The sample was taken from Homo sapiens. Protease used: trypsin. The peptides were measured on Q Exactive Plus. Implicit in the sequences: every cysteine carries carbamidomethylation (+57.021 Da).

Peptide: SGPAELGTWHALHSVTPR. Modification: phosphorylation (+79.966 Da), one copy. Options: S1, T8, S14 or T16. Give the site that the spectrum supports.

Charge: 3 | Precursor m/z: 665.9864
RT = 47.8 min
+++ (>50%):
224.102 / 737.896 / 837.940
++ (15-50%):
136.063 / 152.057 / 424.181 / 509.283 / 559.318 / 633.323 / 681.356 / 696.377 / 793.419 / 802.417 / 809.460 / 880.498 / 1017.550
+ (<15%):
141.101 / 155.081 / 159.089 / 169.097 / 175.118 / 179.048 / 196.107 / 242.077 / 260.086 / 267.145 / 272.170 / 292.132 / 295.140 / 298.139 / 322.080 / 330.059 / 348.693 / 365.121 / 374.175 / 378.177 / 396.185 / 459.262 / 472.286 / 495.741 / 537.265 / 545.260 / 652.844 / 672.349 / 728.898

With the modification at S1, the peptide reads S[+79.9663]GPAELGTWHALHSVTPR. Putting the modification on S1 matches y12²⁺ at 681.356, y13²⁺ at 737.896 and y15²⁺ at 837.940; putting it on T8 does not. ion(s): y12²⁺ at 681.356, y13²⁺ at 737.896 and y15²⁺ at 837.940 | fits: S1 | does not fit: S14. Ion evidence (y12²⁺ at 681.356, y13²⁺ at 737.896 and y15²⁺ at 837.940) fits S1, not T16.

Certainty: 99%
Annotation: 141.101 -> PA-CO internal; 155.081 -> GP internal; 159.089 -> W immonium; 169.097 -> PA internal; 175.118 -> y1; 224.102 -> b3-H3PO4; 272.170 -> y2; 295.140 -> b4-H3PO4; 298.139 -> PAE internal; 322.080 -> b3; 348.693 -> y6²⁺; 424.181 -> b5-H3PO4; 472.286 -> y4; 509.283 -> y9²⁺; 537.265 -> b6-H3PO4; 545.260 -> b11-H3PO4²⁺; 559.318 -> y5; 633.323 -> prec-H3PO4³⁺; 652.844 -> y11²⁺; 672.349 -> y12-H2O²⁺; 681.356 -> y12²⁺; 696.377 -> y6; 728.898 -> y13-H2O²⁺; 737.896 -> y13²⁺; 793.419 -> y14-H2O²⁺; 802.417 -> y14²⁺; 809.460 -> y7; 837.940 -> y15²⁺; 880.498 -> y8; 1017.550 -> y9